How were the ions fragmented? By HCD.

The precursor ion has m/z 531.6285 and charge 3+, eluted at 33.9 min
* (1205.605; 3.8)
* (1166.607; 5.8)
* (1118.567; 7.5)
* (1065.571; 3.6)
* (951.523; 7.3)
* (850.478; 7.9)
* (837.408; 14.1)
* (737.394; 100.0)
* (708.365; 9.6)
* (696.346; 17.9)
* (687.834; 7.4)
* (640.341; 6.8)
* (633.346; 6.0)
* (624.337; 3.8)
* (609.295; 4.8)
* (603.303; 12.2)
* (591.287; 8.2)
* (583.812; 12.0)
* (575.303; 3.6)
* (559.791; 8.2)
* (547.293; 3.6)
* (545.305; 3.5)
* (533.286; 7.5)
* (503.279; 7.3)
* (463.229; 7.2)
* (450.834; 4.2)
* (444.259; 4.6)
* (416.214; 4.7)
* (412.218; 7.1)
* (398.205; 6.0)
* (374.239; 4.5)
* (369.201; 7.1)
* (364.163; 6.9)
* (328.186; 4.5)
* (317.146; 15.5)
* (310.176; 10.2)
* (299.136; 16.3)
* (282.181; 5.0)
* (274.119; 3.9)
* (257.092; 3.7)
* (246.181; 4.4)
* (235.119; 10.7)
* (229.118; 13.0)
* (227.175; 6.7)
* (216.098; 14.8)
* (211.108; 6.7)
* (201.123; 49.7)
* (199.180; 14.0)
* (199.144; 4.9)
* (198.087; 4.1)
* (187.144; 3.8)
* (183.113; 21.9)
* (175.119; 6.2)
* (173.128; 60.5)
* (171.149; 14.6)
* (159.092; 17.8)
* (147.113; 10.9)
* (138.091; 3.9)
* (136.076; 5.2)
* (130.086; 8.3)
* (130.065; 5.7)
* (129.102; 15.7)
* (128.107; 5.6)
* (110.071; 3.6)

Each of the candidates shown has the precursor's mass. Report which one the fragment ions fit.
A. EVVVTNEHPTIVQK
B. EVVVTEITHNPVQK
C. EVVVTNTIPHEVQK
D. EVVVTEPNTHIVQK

Candidate C.

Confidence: confident
Matched peaks: 147.113: y1; 138.091: y2²⁺; 374.239: y3; 503.279: y4; 640.341: y5; 737.394: y6; 369.201: y6²⁺; 850.478: y7; 951.523: y8; 1065.571: y9; 533.286: y9²⁺; 1166.607: y10; 583.812: y10²⁺; 633.346: y11²⁺; 229.118: b2; 328.186: b3; 129.102: y1-H2O; 130.086: y1-NH3; 575.303: y10-NH3²⁺; 211.108: b2-H2O; 310.176: b3-H2O; 624.337: b6-H2O; 201.123: a2; 171.149: VV-CO internal; 198.087: TN-H2O internal; 199.144: VV internal; 216.098: TN internal; 235.119: PH internal; 299.136: TNT-H2O internal; 317.146: TNT internal; 364.163: PHE internal; 416.214: VTNT internal; 463.229: PHEV internal; 591.287: PHEVQ internal; 110.071: imm. H